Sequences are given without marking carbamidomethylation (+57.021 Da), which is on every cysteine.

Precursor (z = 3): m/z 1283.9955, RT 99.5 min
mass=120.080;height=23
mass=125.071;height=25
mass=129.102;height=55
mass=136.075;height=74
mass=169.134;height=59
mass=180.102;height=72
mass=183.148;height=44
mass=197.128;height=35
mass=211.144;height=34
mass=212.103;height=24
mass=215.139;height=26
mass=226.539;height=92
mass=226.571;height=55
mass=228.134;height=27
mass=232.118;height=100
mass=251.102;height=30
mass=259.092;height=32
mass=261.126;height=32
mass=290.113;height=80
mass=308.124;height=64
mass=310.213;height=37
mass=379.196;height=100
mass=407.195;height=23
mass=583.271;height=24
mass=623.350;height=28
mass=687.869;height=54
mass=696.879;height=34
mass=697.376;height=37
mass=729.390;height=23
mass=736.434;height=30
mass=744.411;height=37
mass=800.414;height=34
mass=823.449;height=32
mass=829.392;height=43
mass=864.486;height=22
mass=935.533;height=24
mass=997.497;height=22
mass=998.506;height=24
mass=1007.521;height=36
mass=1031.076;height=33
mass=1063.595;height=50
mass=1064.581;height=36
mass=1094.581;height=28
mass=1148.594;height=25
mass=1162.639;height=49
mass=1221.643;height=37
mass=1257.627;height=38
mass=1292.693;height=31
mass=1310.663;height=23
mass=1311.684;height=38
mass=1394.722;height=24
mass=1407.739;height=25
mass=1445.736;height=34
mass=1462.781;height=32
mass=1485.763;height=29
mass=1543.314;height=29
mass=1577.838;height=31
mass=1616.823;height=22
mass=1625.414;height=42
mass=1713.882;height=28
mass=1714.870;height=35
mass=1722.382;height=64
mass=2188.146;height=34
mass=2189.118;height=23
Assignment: YSGVPVYNGLTDLFHPTQVLADLQTIEEEFGRLK (90%)
Mods: none
Chemical formula: C176H269N43O54
Monoisotopic mass: 3848.9625 Da
Bonds covered: 10 of 33
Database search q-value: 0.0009
Measured neutral mass: 3848.965 Da
Order taken from the database: Y1-S2, P5-N8, G9-D12, L13-F14, H15-A21, L23-Q24, T25-I26, E27-K34
Ion assignments: imm F 120.08, y1-H2O 129.10, imm Y 136.08, b2 251.10, b3-H2O 290.11, b3 308.12, a4 379.20, b4 407.20, y8 1007.52, y20++ 1162.64, y10 1221.64, y22++ 1292.69, y12-NH3 1445.74, y12 1462.78, y26++ 1485.76, y13 1577.84, y30-NH3++ 1713.88, y30++ 1722.38

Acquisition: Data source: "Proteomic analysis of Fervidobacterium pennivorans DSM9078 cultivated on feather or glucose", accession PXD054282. The sample analysed here came from Fervidobacterium pennivorans DSM 9078. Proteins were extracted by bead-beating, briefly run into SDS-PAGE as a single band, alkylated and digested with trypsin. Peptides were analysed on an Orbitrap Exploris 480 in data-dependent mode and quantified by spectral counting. The sample: strain: DSM 9078; genome: CP003260. Cleaved with trypsin. The mass spectrometer was Orbitrap Exploris 480.